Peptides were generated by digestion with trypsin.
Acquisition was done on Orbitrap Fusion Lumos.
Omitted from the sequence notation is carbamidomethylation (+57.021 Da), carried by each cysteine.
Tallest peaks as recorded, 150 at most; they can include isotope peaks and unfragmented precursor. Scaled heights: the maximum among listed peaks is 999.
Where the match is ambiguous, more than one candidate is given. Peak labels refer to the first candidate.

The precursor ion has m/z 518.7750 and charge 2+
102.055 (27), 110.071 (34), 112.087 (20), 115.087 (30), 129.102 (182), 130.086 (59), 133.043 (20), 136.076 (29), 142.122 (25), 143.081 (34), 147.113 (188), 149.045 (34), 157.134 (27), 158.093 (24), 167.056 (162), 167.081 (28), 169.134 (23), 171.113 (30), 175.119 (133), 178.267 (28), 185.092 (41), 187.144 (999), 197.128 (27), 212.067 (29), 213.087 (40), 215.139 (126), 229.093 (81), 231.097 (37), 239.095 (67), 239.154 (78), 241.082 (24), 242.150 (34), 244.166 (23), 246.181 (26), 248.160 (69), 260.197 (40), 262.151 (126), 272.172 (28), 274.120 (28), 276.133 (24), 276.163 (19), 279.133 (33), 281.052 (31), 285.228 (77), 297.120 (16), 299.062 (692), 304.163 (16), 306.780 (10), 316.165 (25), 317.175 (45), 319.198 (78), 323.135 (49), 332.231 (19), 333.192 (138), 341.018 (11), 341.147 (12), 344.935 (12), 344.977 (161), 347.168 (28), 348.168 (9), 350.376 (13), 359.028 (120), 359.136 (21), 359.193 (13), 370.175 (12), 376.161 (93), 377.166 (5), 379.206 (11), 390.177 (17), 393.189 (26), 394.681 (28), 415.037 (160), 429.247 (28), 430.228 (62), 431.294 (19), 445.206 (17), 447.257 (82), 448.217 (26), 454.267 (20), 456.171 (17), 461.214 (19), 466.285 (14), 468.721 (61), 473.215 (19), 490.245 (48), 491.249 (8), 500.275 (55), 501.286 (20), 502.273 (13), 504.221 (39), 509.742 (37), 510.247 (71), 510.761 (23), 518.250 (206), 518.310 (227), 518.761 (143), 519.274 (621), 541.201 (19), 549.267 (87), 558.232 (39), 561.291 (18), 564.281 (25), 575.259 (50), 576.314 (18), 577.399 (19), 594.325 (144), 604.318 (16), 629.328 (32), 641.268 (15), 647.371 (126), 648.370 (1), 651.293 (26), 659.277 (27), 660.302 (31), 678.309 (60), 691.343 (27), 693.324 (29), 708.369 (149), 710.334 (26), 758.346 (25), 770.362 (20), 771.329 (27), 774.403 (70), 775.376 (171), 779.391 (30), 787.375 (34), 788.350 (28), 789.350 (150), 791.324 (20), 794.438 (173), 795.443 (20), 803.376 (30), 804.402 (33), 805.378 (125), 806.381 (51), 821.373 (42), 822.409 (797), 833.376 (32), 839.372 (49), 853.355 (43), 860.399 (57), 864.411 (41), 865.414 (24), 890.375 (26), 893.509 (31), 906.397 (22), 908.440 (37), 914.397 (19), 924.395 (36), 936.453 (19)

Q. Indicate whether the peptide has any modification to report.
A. No, none to report.

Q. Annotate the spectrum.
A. y1-H2O = 129.10, y1-NH3 = 130.09, y1 = 147.11, a2 = 187.14, b2-H2O = 197.13, b2 = 215.14, y2 = 248.16, y3 = 319.20, internal NNF = 376.16, internal NNF 13C = 377.17, internal NFQ = 390.18, y4-H2O = 429.25, y4-NH3 = 430.23, y4 = 447.26, internal FQAT = 448.22, internal NFQA = 461.21, internal NNFQ = 504.22, y5-H2O = 576.31, y5 = 594.33, y6-NH3 = 691.34, y6 = 708.37, y7-H2O = 804.40, y7-NH3 = 805.38, y7-NH3 13C = 806.38, y7 = 822.41

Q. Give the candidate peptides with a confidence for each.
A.
1. TINNFQATK	high

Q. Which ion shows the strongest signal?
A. The ion a2 gives the peak at m/z 187.144; it corresponds to the first 2 residues (TI), charge 1+, minus CO.

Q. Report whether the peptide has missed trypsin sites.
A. None present.

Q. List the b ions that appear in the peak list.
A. b2.